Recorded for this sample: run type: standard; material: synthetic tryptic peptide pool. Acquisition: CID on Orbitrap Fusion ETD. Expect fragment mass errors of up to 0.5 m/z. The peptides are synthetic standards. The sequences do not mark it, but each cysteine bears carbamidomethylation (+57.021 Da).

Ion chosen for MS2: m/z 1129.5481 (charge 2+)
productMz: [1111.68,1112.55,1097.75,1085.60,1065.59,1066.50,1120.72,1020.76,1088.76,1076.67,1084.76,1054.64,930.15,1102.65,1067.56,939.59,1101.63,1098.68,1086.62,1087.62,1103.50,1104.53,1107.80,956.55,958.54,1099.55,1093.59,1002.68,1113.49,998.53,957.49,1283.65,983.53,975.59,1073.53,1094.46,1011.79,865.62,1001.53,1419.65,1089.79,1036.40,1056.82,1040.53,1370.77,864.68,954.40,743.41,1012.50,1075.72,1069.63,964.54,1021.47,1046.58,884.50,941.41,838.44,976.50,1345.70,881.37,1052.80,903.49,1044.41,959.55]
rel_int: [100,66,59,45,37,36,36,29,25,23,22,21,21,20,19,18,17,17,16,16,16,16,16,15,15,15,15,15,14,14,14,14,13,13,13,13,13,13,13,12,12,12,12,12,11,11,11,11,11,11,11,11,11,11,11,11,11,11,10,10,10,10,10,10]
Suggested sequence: QILM[Oxidation]EEKSPSFQLESLYEA
Chance of being right: 0.75
Explained peaks: 1065.59 -> y18++, 1120.72 -> precursor-H2O++, 958.54 -> b8-NH3, 1283.65 -> y11, 975.59 -> b8, 1370.77 -> y12, 743.41 -> b6-NH3, 959.55 -> b8-NH3 isotope